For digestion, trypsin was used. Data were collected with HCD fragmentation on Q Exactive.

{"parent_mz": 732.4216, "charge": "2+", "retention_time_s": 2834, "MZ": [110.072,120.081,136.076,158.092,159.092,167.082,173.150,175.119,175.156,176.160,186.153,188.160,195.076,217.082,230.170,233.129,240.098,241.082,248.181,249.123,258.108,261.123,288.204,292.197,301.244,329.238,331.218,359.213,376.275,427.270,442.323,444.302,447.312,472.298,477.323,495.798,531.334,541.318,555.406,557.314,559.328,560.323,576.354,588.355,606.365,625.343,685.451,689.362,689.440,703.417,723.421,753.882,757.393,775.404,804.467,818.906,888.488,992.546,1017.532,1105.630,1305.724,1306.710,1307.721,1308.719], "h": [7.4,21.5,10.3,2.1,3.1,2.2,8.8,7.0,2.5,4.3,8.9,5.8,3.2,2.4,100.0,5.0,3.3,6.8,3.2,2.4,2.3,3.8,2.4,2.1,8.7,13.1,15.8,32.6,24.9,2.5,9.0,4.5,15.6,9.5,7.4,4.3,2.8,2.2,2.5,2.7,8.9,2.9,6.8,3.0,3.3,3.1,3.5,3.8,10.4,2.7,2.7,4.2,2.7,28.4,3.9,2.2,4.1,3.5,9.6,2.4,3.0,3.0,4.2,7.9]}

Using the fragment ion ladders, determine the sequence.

A neutral mass of 1462.829 Da follows from the precursor at m/z 732.4216 with charge 2+.

y-ion series, C-terminus onward, starting at 19.018 (water plus a proton):
y1 376.275: +357.257 = K(+229.16)
y2 447.312: +71.037 = A
y3 576.354: +129.042 = E
y4 689.440: +113.086 = L/I
y5 804.467: +115.027 = D
y7 992.546: +188.079 = a gap (could be G + M, or S + T, in either order)
y8 1105.630: +113.084 = L/I
Subtract the last y ion from the whole peptide (MH+): 358.21 = E with the terminal +229.16

b series, N-terminal residue first, counted from a proton (1.007):
b1 359.213: +358.206 = E with the terminal +229.16
b2 472.298: +113.085 = L/I
b3 559.328: +87.030 = S
b5 775.404: +216.076 = a gap (could be C + L/I, or D + T, or E + S, in either order)
b6 888.488: +113.084 = L/I
b7 1017.532: +129.044 = E
Remainder from the last b ion to MH+ minus water: 428.29 = a gap (could be A + K(+229.16), in either order)

b 559.328 plus y 804.467 differs from the neutral mass plus two protons by 101.05 = T

The peptide comes out as [TMT6plex]-ELSTDLEAK[TMT6plex], calculated mass 1462.828 Da. Note that the steps do not separate L from I.

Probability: 0.99
Marked peaks:
  376.275 y(1)
  447.312 y(2)
  576.354 y(3)
  689.440 y(4)
  804.467 y(5)
  992.546 y(7)
  1105.630 y(8)
  359.213 b(1)
  472.298 b(2)
  559.328 b(3)
  775.404 b(5)
  888.488 b(6)
  1017.532 b(7)
  541.318 b(3)-H2O
  757.393 b(5)-H2O
  331.218 a(1)
  444.302 a(2)
  531.334 a(3)
  723.421 parent-H2O++
  230.170 cleaved tag